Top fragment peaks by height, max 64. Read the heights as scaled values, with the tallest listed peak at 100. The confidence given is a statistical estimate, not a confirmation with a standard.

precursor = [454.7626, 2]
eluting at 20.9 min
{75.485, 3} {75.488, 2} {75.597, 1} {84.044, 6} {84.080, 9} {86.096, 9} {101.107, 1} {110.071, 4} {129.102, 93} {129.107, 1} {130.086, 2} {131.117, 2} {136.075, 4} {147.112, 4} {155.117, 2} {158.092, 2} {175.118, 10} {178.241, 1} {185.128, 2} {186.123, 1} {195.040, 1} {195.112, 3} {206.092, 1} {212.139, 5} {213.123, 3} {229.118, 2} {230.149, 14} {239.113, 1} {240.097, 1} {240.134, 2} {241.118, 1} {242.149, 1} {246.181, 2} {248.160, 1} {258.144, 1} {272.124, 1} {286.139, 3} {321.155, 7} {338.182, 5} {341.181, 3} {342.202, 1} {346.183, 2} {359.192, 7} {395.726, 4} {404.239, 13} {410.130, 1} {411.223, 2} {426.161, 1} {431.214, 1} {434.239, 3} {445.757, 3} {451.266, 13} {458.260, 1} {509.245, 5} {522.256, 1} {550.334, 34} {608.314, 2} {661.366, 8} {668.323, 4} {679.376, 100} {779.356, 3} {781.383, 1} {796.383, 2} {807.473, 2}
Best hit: TKEVIYR (0.99)
Molecular formula: C41H69N11O12
Bond coverage: 6 of 6
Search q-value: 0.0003
Ion assignments: 679.376 y5, 550.334 y4, 230.149 b2, 451.266 y3, 404.239 y6 2+, 175.118 y1, 84.080 imm(K-NH3), 86.096 imm(L/I), 661.366 y5-H2O, 321.155 y2-NH3, 359.192 b3, 84.044 imm(E-H2O), 338.182 y2, 212.139 b2-H2O, 136.075 imm(Y), 395.726 y6-NH3 2+, 213.123 b2-NH3, 434.239 y3-NH3, 341.181 b3-H2O, 445.757 precursor-H2O 2+, 240.134 internal-KE-H2O, 807.473 y6, 158.092 y1-NH3, 229.118 internal-EV, 342.202 internal-EVI, 101.107 imm(K), 458.260 b4, 258.144 internal-KE

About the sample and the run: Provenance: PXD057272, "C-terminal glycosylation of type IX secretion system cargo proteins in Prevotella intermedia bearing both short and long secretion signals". Sample from Prevotella intermedia ATCC 25611 = DSM 20706. Sample conditions: strain: ATCC 25611; medium: brain-heart infusion and tryptic soy broth with hemin, vitamin K and cysteine; time: 24 h growth. The proteins had been digested by trypsin. These are HCD spectra acquired on Orbitrap Fusion Lumos.